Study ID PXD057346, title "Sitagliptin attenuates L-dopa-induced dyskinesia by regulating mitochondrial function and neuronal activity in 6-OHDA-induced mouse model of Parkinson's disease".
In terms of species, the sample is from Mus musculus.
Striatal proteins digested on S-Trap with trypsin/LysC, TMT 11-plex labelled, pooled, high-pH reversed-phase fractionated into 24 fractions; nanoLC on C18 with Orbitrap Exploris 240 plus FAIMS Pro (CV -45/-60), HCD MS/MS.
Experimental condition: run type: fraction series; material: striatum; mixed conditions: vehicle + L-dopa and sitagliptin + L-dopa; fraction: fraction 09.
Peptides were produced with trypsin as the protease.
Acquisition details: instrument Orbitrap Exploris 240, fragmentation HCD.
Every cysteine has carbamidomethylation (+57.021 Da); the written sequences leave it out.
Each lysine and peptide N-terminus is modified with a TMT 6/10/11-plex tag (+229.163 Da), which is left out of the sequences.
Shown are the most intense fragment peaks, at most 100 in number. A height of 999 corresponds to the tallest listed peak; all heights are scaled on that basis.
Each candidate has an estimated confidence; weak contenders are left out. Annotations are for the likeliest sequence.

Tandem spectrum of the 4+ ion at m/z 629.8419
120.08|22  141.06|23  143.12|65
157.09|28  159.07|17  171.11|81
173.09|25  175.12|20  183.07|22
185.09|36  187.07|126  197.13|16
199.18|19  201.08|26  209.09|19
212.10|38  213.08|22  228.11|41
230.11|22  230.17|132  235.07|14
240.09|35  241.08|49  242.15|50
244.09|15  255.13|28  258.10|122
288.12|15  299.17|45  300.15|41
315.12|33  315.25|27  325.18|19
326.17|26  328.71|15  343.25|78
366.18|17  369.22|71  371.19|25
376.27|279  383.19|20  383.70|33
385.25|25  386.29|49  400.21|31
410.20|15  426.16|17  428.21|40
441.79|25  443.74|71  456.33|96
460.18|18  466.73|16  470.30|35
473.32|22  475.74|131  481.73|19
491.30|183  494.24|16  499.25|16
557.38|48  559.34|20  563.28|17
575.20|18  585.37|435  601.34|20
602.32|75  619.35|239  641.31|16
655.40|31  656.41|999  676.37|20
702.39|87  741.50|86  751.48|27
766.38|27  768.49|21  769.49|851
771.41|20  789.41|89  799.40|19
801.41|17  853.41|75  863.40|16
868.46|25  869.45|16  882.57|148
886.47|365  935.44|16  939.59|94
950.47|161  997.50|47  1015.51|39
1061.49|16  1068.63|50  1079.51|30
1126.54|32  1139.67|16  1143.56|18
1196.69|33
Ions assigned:
* 376.27 = y1+
* 491.30 = y2+
* 619.35 = y3+
* 766.38 = y4+
* 383.70 = y4++
* 853.41 = y5+
* 950.47 = y6+
* 475.74 = y6++
* 1079.51 = y7+
* 343.25 = b1+
* 456.33 = b2+
* 585.37 = b3+
* 656.41 = b4+
* 769.49 = b5+
* 882.57 = b6+
* 939.59 = b7+
* 1068.63 = b8+
* 1139.67 = b9+
* 1196.69 = b10+
* 601.34 = y3-H2O+
* 602.32 = y3-NH3+
* 702.39 = y4-CH4SO+
* 789.41 = y5-CH4SO+
* 886.47 = y6-CH4SO+
* 443.74 = y6-CH4SO++
* 466.73 = y6-H2O++
* 1015.51 = y7-CH4SO+
* 1061.49 = y7-H2O+
* 1143.56 = y8-CH4SO+
* 751.48 = b5-H2O+
* 315.25 = a1+
* 557.38 = a3+
* 741.50 = a5+
* 143.12 = int. LG-CO
* 157.09 = int. PS-CO
* 159.07 = int. GE-CO
* 171.11 = int. LG
* 173.09 = int. EA-CO
* 183.07 = int. EA-H2O
* 185.09 = int. PS
* 187.07 = int. GE
* 201.08 = int. EA
* 230.11 = int. QE-CO
* 235.07 = int. SM[Oxidation]
* 240.09 = int. QE-H2O
* 242.15 = int. LQ
* 244.09 = int. QD
* 258.10 = int. QE
* 299.17 = int. GLQ
* 300.15 = int. LGE
* 315.12 = int. GEAG
* 371.19 = int. LQE
* 428.21 = int. GLQE
* 460.18 = int. PSM[Oxidation]Q
* 575.20 = int. PSM[Oxidation]QD
* 230.17 = whole tag
Leading candidate: LLEALLGEAGLQEPSM[Oxidation]QDK (0.99)
Modified residues: oxidation on M16; Elemental formula: C104[13C]8H188N24[15N]2O36S; Precursor mass error: -8.9 ppm; Matched intensity: 85%; Backbone bonds with an ion: 17 of 18; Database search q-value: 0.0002; Protein: ATP-binding cassette sub-family A member 7 (Abca7, Q91V24); Protein's organism: Mus musculus; Measured neutral mass: 2515.338 Da; Order not fixed by the main ion series: L11-Q12